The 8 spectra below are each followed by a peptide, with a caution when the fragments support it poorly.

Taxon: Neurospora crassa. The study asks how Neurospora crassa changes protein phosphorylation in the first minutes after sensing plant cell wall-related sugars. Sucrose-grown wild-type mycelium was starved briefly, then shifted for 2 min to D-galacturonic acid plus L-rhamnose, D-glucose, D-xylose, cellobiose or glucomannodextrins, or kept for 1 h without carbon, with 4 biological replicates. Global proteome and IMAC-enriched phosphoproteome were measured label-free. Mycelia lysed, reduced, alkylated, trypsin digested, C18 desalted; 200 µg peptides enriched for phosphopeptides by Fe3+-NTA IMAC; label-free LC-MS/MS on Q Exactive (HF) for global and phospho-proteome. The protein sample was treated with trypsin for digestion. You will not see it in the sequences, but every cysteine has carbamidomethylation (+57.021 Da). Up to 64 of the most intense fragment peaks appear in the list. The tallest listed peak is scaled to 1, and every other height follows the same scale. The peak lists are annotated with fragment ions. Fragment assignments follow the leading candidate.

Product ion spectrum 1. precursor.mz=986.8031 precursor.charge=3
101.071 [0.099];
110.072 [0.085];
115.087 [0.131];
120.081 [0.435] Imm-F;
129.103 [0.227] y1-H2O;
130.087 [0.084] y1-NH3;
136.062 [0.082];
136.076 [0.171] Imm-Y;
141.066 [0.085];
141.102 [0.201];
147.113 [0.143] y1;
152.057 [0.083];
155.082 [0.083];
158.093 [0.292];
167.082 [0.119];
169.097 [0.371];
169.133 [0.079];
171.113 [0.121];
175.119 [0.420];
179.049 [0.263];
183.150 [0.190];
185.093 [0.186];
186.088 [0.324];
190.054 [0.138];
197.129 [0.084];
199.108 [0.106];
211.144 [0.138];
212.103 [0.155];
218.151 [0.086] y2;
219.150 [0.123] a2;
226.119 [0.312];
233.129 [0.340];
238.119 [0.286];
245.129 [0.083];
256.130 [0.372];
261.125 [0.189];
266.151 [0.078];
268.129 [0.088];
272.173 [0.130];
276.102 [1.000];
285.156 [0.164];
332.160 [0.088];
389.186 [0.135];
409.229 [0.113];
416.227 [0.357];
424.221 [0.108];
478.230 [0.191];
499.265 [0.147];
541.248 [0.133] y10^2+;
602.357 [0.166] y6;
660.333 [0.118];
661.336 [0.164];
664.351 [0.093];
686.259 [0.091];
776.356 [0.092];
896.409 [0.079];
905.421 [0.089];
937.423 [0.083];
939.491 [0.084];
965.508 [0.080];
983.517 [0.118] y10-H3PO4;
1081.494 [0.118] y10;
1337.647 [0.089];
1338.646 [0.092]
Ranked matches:
#1 FVSPFSTTGTPAPASPAPYPNTS(+79.97)PSSLAK as its M+1 isotope, 0.50
#2 FVSPFSTTGTPAPASPAPYPNT(+79.97)SPSSLAK as its M+1 isotope, 0.10
These differ only in where the modification sits.

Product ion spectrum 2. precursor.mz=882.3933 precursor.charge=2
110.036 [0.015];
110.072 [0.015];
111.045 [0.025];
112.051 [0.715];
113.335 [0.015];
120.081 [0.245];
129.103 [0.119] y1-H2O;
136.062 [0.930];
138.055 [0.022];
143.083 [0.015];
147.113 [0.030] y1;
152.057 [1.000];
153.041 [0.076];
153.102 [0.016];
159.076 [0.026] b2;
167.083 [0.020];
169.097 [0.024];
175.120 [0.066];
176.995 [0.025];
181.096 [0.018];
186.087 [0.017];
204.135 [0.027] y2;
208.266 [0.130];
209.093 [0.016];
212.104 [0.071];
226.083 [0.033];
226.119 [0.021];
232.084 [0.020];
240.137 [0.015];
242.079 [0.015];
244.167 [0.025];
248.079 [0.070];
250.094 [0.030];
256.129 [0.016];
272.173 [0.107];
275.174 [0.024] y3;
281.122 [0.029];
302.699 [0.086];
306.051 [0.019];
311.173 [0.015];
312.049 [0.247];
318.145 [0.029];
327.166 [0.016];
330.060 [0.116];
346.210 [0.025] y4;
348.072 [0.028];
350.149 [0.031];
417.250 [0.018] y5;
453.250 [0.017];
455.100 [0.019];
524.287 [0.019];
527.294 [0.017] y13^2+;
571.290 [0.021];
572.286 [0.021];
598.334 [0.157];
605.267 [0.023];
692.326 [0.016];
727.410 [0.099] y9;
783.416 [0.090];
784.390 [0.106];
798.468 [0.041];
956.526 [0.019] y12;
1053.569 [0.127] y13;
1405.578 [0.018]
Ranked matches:
#1 SASSS(+79.97)PNPSAAPAAAAAAGK, 0.60
#2 SASS(+79.97)SPNPSAAPAAAAAAGK, 0.10
These differ only in where the modification sits.

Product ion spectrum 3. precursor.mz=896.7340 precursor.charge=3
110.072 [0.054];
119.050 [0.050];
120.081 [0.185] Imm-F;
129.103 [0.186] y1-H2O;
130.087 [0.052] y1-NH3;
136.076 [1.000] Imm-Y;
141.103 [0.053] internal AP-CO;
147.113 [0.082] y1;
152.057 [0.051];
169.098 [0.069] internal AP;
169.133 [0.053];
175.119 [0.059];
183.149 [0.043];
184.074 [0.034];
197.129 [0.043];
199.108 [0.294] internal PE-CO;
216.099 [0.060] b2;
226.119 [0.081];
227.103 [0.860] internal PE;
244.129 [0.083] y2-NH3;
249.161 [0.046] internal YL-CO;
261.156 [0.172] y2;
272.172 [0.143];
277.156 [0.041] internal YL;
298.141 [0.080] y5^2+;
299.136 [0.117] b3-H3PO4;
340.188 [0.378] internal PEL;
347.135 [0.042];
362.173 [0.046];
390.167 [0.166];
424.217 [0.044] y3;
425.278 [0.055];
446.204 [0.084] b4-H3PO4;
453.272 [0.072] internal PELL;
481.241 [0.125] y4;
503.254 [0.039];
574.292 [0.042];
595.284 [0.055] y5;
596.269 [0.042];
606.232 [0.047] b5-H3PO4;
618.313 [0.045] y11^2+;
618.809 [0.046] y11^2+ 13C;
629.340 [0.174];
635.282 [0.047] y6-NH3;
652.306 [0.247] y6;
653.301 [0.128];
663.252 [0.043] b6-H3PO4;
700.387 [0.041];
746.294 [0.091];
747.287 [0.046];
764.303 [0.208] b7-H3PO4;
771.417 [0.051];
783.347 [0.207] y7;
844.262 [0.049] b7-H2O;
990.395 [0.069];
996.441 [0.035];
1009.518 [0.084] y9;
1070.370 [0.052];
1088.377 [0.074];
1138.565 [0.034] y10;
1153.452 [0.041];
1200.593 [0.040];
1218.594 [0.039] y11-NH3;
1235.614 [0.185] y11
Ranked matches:
#1 TNT(+79.97)FCGTP(+15.99)EYLAPELLMGNGYNK as its M+2 isotope, 0.65
#2 TNT(+79.97)FCGTPEYLAP(+15.99)ELLMGNGYNK as its M+2 isotope, 0.15
These differ only in where the modification sits.
From protein: non-specific serine/threonine protein kinase (stk-50, Q7RVX6)

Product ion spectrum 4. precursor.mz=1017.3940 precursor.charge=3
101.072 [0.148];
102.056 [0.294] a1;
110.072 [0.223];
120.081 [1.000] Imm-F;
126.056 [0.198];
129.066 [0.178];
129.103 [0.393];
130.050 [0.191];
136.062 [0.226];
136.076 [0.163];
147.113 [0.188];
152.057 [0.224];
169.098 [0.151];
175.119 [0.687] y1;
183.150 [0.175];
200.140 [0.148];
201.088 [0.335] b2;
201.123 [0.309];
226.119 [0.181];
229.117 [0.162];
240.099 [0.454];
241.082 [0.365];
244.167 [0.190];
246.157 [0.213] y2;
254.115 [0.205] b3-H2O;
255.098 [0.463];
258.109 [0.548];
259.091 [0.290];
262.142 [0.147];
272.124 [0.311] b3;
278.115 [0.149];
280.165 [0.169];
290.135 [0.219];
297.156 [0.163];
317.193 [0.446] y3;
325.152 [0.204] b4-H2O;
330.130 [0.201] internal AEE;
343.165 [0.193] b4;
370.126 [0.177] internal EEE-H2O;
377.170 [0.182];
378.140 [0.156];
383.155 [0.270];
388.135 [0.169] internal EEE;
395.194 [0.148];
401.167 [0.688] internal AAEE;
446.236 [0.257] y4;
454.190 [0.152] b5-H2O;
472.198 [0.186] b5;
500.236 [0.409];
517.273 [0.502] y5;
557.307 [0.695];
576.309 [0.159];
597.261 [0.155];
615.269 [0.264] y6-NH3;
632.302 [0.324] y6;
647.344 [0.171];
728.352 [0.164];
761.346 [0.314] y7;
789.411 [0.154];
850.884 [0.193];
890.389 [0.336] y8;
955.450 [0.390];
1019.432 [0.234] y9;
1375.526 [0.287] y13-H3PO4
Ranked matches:
#1 EAAAEEEEEDVDLFGS(+79.97)DDEEEDAEAAR, 0.90
From protein: Elongation factor 1-beta (NCU06035, Q7S4F0)
Peptide ends: one end was not made by the enzyme
Residues the ladder does not order: E1-A2, E6-D18

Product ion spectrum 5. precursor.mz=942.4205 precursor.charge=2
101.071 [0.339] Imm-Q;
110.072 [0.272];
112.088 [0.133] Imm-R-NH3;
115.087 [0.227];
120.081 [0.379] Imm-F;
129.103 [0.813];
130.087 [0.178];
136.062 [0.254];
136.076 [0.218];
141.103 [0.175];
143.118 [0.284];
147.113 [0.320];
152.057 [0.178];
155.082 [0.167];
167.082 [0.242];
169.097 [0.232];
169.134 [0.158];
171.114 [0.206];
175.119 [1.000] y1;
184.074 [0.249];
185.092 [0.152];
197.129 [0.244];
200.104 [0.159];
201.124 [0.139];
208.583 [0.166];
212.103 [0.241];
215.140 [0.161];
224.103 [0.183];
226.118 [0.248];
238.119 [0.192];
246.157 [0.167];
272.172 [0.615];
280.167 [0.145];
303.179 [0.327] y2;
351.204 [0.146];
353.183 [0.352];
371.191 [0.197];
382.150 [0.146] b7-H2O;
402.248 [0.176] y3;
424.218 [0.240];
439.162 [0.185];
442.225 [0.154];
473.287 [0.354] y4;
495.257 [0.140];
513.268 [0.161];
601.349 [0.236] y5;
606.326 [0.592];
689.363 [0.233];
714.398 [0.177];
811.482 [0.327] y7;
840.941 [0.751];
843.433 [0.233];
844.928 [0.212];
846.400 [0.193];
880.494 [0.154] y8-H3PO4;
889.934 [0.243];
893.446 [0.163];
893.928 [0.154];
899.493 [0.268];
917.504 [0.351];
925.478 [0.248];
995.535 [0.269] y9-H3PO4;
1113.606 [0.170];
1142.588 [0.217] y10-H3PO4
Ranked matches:
#1 GGGGGGGGWFDS(+79.97)PIQAVQR as its M+1 isotope, 0.99
From protein: Sad1/UNC domain-containing protein (NCU00119, Q7RYL0)
Residues the ladder does not order: G1-S12, P13-I14

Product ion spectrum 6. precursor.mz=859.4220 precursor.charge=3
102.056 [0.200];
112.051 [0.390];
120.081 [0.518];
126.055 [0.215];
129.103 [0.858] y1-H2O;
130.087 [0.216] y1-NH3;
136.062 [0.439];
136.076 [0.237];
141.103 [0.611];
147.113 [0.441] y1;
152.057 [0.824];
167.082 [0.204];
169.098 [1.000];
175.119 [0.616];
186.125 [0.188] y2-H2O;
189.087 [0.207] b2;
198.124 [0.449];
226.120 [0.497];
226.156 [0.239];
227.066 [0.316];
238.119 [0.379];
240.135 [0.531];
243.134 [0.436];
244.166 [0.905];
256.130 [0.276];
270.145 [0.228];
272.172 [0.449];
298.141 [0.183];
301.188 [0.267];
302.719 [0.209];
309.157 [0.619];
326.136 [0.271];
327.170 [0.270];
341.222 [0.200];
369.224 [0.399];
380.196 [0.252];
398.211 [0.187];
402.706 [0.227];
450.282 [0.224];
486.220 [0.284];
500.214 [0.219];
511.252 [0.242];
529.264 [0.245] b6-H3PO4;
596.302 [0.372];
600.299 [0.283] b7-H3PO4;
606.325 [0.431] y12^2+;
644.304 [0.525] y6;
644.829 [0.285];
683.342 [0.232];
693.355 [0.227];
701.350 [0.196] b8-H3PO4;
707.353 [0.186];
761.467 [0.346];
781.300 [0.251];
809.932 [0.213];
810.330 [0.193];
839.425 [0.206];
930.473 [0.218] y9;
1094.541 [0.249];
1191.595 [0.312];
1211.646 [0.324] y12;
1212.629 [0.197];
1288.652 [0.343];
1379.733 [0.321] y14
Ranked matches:
#1 TSLS(+79.97)SAATPAASAPAPALASKPDNNGK as its M+1 isotope, 0.35
#2 TSLSS(+79.97)AATPAASAPAPALASKPDNNGK as its M+1 isotope, 0.35
#3 TSLSSAAT(+79.97)PAASAPAPALASKPDNNGK as its M+1 isotope, 0.10
#4 TSLSSAATPAAS(+79.97)APAPALASKPDNNGK as its M+1 isotope, 0.05
These differ only in where the modification sits.
From protein: Hydrolase (NCU05387, Q1K8H5)

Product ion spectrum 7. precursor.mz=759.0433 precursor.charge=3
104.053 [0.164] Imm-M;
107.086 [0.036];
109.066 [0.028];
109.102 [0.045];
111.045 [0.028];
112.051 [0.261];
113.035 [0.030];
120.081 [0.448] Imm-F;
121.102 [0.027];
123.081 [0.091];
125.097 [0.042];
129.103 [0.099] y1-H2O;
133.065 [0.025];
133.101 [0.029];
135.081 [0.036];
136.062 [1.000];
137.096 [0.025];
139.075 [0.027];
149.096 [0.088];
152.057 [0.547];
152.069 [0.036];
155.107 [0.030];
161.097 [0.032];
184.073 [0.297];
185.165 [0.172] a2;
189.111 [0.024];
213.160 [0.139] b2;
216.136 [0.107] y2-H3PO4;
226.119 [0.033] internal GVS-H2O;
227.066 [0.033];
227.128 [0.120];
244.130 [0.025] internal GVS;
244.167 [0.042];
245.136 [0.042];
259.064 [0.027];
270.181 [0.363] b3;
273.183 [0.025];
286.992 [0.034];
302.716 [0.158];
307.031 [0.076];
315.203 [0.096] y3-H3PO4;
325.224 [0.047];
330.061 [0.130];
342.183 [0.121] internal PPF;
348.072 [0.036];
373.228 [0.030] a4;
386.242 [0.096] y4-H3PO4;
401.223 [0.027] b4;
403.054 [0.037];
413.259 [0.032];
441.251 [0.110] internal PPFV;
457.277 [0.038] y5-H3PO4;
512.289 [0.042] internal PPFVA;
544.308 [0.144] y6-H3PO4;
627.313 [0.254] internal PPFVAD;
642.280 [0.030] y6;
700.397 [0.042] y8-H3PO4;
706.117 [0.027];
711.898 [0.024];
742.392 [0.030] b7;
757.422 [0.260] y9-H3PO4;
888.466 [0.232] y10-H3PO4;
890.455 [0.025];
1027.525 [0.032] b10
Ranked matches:
#1 VLGMPPFVADFLMGGVSAAVS(+79.97)K as its M+2 isotope, 0.99
From protein: ADP,ATP carrier protein (aac, P02723)
Residues the ladder does not order: V1-L2, P5-F7, V8-D10, F11-V16, S17-K22

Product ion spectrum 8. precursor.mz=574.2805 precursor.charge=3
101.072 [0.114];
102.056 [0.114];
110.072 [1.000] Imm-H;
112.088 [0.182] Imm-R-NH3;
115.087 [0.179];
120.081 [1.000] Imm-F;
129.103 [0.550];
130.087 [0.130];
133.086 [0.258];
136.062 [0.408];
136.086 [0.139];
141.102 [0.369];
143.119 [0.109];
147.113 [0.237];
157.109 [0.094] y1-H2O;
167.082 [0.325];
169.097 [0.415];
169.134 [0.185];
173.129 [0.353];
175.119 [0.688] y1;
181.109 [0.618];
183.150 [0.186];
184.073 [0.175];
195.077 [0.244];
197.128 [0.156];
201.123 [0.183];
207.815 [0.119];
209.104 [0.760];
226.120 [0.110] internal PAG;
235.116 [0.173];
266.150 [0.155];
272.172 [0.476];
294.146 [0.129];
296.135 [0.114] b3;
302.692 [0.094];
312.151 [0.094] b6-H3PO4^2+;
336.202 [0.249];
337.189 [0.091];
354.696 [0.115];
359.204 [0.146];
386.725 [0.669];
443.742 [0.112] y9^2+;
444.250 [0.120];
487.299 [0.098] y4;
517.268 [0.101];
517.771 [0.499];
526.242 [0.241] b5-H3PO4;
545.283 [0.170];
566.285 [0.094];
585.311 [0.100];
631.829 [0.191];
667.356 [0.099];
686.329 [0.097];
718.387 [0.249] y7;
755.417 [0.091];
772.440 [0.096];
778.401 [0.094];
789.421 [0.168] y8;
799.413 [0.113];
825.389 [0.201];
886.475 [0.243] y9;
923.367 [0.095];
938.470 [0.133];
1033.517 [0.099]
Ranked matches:
#1 TGHFT(+79.97)PIPAGSSPSKR as its M+1 isotope, 0.98
From protein: H/ACA ribonucleoprotein complex subunit CBF5 (NCU01290, Q1K6T3)
Residues the ladder does not order: T1-H3, F4-I7, G10-S12, P13-K15